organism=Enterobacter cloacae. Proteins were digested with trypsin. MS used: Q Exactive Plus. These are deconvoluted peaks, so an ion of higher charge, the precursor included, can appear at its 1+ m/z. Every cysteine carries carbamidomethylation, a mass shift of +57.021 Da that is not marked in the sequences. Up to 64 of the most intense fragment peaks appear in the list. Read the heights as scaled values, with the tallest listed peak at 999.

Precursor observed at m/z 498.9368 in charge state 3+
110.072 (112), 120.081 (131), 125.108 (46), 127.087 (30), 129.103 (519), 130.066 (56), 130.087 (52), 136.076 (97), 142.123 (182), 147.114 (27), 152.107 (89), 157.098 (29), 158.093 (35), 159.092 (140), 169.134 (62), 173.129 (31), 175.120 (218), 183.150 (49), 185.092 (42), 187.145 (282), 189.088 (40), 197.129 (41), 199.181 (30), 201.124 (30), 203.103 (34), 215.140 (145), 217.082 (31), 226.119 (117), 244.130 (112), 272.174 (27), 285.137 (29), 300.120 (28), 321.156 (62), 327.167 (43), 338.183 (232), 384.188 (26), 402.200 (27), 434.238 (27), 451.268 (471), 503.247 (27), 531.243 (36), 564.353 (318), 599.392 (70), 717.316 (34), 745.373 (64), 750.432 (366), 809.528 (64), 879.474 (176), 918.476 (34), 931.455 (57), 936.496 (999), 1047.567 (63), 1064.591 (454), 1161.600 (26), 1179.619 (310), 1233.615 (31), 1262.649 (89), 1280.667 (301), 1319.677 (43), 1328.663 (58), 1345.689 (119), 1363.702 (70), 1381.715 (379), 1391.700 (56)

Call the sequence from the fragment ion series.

Precursor at m/z 498.9368 and 3+, hence neutral mass 1493.789 Da.

y ions read from the C-terminal end; the starting point is water plus a proton (19.018):
y1 175.120: +156.102 = R
y2 338.183: +163.063 = Y
y3 451.268: +113.085 = L/I
y4 564.353: +113.085 = L/I
y5 750.432: +186.079 = W
y6 879.474: +129.042 = E
y7 936.496: +57.022 = G
y8 1064.591: +128.095 = K
y9 1179.619: +115.028 = D
y10 1280.667: +101.048 = T
y11 1381.715: +101.048 = T
From the final y ion to the full peptide (MH+): 113.08 = L/I

The b ladder begins at 1.007 (a proton) and is read from the N-terminus:
b2 215.140: +214.133 = possibly L/I + T (order not shown)
b(n) 745.373: +530.233 = a stretch of undetermined residues
b(n) 931.455: +186.082 = W

Record: peptide LTTDKGEWLLYR, matched; mass 1493.788 Da, calculated. Caveat: nothing in these steps tells L from I.

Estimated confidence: 99%
Fragment matches: imm. Y at 136.08; y1-NH3+ at 158.09; imm. W at 159.09; y1+ at 175.12; internal TT-H2O at 185.09; a2+ at 187.15; internal TD-CO at 189.09; b2-H2O+ at 197.13; internal TT at 203.10; b2+ at 215.14; internal TD at 217.08; internal DK at 244.13; y2-NH3+ at 321.16; y2+ at 338.18; internal TDKG at 402.20; y3-NH3+ at 434.24; y3+ at 451.27; y4+ at 564.35; b7+ at 745.37; y5+ at 750.43; y6+ at 879.47; b8+ at 931.46; y7+ at 936.50; y8-NH3+ at 1047.57; y8+ at 1064.59; y9-H2O+ at 1161.60; y9+ at 1179.62; y10-H2O+ at 1262.65; y10+ at 1280.67; y11-H2O+ at 1363.70; y11+ at 1381.72